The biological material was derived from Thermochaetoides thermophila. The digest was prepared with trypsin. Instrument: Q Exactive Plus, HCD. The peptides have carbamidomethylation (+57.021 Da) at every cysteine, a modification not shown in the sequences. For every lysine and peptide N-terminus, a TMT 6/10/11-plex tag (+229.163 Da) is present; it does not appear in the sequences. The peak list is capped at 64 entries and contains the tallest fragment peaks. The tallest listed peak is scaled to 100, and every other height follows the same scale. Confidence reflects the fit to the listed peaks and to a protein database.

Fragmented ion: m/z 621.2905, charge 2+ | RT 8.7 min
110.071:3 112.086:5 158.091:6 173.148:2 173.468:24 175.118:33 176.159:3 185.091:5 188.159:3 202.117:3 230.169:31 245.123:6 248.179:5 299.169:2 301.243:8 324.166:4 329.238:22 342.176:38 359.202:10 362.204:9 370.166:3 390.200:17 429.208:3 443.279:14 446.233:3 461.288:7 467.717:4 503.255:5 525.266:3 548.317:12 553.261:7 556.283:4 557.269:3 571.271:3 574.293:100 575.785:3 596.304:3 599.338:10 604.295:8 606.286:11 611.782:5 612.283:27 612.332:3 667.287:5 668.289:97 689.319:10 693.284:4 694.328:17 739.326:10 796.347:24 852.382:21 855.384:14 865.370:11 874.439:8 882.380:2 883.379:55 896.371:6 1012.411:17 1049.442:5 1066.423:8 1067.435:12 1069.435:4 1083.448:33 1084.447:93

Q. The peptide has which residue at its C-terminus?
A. Arginine, symbol R.

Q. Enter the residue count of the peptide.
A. 9 residues long.

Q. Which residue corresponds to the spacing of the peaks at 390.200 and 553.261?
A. Gap of 163.061 observed, consistent with residue mass 163.063 for tyrosine (Y).

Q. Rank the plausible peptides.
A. CYDAGSPSR
Confidence: confident

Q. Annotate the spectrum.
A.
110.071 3 none
112.086 5 imm R-17
158.091 6 y(1)-17
173.148 2 none
173.468 24 none
175.118 33 y(1)
176.159 3 none
185.091 5 internal SP
188.159 3 none
202.117 3 none
230.169 31 tag ion
245.123 6 y(2)-17
248.179 5 none
299.169 2 none
301.243 8 none
324.166 4 none
329.238 22 none
342.176 38 y(3)-17
359.202 10 y(3)
362.204 9 a(1)
370.166 3 none
390.200 17 b(1)
429.208 3 y(4)-17
443.279 14 none
446.233 3 y(4)
461.288 7 none
467.717 4 none
503.255 5 y(5)
525.266 3 a(2)
548.317 12 none
553.261 7 b(2)
556.283 4 y(6)-18
557.269 3 y(6)-17
571.271 3 none
574.293 100 y(6)
575.785 3 none
596.304 3 none
599.338 10 none
604.295 8 none
606.286 11 none
611.782 5 none
612.283 27 p-18^2+
612.332 3 none
667.287 5 none
668.289 97 b(3)
689.319 10 y(7)
693.284 4 none
694.328 17 none
739.326 10 b(4)
796.347 24 b(5)
852.382 21 y(8)
855.384 14 a(6)
865.370 11 b(6)-18
874.439 8 none
882.380 2 none
883.379 55 b(6)
896.371 6 none
1012.411 17 none
1049.442 5 none
1066.423 8 none
1067.435 12 none
1069.435 4 none
1083.448 33 none
1084.447 93 none